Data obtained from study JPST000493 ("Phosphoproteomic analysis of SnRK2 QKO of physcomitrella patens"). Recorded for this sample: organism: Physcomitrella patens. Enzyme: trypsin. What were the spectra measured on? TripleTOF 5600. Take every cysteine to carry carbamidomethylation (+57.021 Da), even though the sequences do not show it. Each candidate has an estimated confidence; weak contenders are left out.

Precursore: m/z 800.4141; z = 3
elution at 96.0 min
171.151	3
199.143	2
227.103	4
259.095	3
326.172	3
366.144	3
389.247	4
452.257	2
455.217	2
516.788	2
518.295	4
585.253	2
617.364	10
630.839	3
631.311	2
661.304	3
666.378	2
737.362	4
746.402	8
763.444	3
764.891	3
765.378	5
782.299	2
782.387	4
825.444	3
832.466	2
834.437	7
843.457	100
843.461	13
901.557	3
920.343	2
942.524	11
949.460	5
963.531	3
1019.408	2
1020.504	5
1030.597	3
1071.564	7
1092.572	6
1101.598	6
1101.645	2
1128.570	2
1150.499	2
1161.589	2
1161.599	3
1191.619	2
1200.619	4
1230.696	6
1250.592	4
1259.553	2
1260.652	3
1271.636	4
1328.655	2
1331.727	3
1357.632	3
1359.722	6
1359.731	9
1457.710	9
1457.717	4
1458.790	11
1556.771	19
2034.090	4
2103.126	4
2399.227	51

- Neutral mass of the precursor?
  2398.220 Da, found by subtracting 1.00728 from the m/z and multiplying the difference by 3.

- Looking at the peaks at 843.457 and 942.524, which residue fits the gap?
  The gap comes to 99.067. The residue that fits is valine (V), residue mass 99.068.

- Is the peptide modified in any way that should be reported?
  Yes, namely phosphorylation on S3.

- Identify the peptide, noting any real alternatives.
  1. VVS[+79.9663]PPRLGLEAEEVPEVETLR: confident

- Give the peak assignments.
  171.151 = a2, 199.143 = b2, 227.103 = internal PE, 326.172 = internal EVP, 366.144 = b3, 389.247 = y3, 455.217 = internal EEVP, 518.295 = y4, 617.364 = y5, 746.402 = y6, 825.444 = y7-H2O, 843.457 = y7, 901.557 = b9-H3PO4, 942.524 = y8, 1030.597 = b10-H3PO4, 1071.564 = y9, 1101.598 = y20-H3PO4 2+, 1101.645 = b11-H3PO4, 1128.570 = b10, 1200.619 = y10, 1230.696 = b12-H3PO4, 1271.636 = y11, 1328.655 = b12, 1359.731 = b13-H3PO4, 1457.710 = b13, 1458.790 = b14-H3PO4, 1556.771 = b14, 2034.090 = y18, 2103.126 = y19-H3PO4, 2399.227 = p